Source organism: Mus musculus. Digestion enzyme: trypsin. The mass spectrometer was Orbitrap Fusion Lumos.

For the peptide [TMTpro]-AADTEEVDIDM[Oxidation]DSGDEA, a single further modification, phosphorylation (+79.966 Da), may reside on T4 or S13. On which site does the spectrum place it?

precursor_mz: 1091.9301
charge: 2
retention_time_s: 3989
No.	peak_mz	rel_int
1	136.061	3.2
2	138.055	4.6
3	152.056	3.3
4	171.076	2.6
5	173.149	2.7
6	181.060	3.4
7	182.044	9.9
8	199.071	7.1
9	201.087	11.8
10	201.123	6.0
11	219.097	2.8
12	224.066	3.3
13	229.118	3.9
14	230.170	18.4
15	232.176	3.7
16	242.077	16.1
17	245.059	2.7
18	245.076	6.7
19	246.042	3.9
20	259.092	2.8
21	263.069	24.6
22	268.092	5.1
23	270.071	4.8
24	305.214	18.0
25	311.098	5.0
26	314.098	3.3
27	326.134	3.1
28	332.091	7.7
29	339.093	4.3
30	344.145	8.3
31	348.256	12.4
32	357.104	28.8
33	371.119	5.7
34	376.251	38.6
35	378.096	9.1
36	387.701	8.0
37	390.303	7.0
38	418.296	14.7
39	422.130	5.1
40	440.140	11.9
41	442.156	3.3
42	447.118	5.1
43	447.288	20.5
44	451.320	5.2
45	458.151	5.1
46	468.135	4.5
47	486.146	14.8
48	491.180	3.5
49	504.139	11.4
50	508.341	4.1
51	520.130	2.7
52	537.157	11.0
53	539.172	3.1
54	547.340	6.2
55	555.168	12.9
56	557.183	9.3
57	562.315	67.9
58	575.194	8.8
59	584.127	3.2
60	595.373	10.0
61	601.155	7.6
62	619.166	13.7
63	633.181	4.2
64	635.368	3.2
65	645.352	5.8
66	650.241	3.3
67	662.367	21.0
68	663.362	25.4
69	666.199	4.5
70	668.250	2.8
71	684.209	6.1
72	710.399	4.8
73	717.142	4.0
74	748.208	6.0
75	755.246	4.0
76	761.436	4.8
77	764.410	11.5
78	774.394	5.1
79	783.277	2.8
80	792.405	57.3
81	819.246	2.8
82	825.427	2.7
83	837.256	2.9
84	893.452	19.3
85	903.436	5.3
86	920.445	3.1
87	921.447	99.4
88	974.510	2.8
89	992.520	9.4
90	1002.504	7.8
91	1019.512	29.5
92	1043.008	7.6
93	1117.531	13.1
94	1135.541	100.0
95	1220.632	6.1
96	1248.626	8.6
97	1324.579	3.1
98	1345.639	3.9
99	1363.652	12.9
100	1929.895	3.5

Evidence: b5 at 792.405, b6 at 921.447 and b8 at 1135.541. Fits S13. Does not fit T4. S13 carries the modification: [TMTpro]-AADTEEVDIDM[Oxidation]DS[Phospho]GDEA.

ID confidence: near certain, 99%
Peak annotations: 1135.541 (b8), 921.447 (b6), 562.315 (b3), 792.405 (b5), 376.251 (b1), 663.362 (b4), 263.069 (int DM[Oxidation]), 447.288 (b2), 893.452 (a6), 305.214 (cleaved tag), 1117.531 (b8-H2O), 1363.652 (b10), 348.256 (a1), 201.087 (y2-H2O), 764.410 (a5), 378.096 (int DM[Oxidation]D), 575.194 (y6-H3PO4), 1248.626 (b9), 344.145 (int EVD), 1002.504 (b7-H2O), 245.076 (int DE), 1220.632 (a9), 201.123 (int EV-CO), 645.352 (b4-H2O), 903.436 (b6-H2O), 774.394 (b5-H2O), 229.118 (int EV), 1345.639 (b10-H2O), 491.180 (int DIDM[Oxidation]), 635.368 (a4), 326.134 (int EVD-H2O), 837.256 (y8-H3PO4), 259.092 (int EE), 219.097 (y2)